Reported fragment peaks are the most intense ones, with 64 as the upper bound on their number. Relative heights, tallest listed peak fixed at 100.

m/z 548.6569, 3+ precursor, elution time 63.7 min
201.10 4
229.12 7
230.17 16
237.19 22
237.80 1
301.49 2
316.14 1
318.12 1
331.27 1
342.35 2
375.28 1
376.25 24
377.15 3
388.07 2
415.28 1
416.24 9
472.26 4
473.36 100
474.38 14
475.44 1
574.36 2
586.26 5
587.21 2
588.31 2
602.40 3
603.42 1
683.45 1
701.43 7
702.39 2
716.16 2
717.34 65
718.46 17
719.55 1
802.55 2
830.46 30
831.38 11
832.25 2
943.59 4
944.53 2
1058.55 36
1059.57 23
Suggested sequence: [+229.1629]-WWDIIDIPK[+229.1629]
Conf.: 0.99
Next best: none in contention
PTMs: a TMT 6/10/11-plex tag on the N-terminus and a TMT 6/10/11-plex tag on K9
Molecular formula: C75[13C]8H124N14[15N]2O18
Mass error: +0.0 ppm
Explained intensity: 86%
Backbone bonds with an ion: 8 of 8
Source protein: Alpha-mannosidase 2 (Man2a1, P27046)
Species: Mus musculus
Order taken from the database: none
Peaks accounted for: 237.19 is y2(2+); 376.25 is y1; 377.15 is y1 isotope; 416.24 is b1; 472.26 is b5(2+); 473.36 is y2; 474.38 is y2 isotope; 602.40 is b2; 603.42 is b2 isotope; 701.43 is y4; 702.39 is y4 isotope; 717.34 is b3; 718.46 is b3 isotope; 830.46 is b4; 831.38 is b4 isotope; 943.59 is b5; 944.53 is b5 isotope; 1058.55 is b6; 1059.57 is b6 isotope

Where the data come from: The sample was obtained from Mus musculus. Proteins were proteolysed with trypsin. MS/MS acquired on Orbitrap Eclipse. Fragment m/z values are accurate only to about 0.5.